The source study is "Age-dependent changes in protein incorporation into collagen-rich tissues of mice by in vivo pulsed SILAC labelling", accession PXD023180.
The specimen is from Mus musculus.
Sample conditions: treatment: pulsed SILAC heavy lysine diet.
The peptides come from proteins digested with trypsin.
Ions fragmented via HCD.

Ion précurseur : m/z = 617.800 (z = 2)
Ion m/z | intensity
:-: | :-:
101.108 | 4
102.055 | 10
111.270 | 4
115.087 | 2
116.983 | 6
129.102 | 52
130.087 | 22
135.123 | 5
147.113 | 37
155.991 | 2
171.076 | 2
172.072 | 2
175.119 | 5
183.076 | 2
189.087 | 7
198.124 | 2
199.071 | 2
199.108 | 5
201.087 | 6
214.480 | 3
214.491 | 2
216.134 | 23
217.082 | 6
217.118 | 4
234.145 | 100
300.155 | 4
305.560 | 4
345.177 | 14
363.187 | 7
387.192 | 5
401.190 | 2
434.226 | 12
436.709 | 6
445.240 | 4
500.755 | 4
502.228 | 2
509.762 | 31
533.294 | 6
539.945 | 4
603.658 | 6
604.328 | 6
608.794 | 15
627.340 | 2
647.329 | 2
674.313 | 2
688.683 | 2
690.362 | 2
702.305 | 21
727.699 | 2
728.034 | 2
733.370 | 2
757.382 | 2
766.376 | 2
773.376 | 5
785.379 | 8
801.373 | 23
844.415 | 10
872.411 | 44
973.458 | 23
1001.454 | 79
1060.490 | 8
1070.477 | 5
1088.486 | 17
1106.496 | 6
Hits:
1. SEERAEVAESK [99%]
Molecular formula: C49H83N15O22
Backbone bonds with an ion: 8 of 10
From protein: Tropomyosin beta chain (Tpm2, P58774)
Protein positions: 179-189
Organism: Mus musculus
Neutral mass: 1233.585 Da
Residues whose order the peaks leave open: S1-E2, A5-E6
Peak annotations:
immonium K	101.108
immonium E	102.055
y1-H2O	129.102
y1-NH3	130.087
y1	147.113
AE-H2O internal	183.076
a2	189.087
b2-H2O	199.071
AE internal	201.087
y2-H2O	216.134
b2	217.082
y2-NH3	217.118
y2	234.145
AEV internal	300.155
y3-H2O	345.177
y3	363.187
b7++	401.190
y4	434.226
b8++	436.709
y8++	445.240
y9-H2O++	500.755
b4	502.228
y9++	509.762
y5	533.294
precursor-H2O++	608.794
a6	674.313
b6	702.305
y7	733.370
a7	773.376
b7	801.373
a8	844.415
b8	872.411
a9	973.458
b9	1001.454
a10	1060.490
b10-H2O	1070.477
b10	1088.486